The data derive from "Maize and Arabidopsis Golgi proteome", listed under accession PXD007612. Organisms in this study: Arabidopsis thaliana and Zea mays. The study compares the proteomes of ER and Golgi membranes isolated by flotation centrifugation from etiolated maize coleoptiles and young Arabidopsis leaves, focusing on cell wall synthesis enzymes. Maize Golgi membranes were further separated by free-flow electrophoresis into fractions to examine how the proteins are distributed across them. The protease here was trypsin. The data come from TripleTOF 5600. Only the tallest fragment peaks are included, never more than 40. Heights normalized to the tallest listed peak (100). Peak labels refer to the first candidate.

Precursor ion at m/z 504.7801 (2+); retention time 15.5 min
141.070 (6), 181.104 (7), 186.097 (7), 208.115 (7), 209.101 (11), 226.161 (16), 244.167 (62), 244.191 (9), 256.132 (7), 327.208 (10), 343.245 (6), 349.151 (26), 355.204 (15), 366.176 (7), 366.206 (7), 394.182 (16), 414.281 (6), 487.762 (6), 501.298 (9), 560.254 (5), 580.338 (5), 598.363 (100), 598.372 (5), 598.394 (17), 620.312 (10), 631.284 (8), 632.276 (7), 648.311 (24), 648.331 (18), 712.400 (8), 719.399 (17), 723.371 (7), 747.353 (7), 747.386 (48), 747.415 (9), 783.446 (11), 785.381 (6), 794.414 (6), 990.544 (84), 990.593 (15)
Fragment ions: 598.363 y6, 244.167 y2, 747.386 b8-H2O, 648.311 b7-H2O, 226.161 y2-H2O, 394.182 b4-NH3, 355.204 internal PSAV, 209.101 b2-NH3, 783.446 y8, 501.298 y5, 712.400 y7, 208.115 b2-H2O, 256.132 internal PSA, 343.245 y3, 414.281 y4, 580.338 y6-H2O
First choice: QPANPSAVPK (99%)
PTMs: none
Formula: C44H73N13O14
Cleavages seen: 7 of 9
Order not shown by the fragments: Q1-P2, P9-K10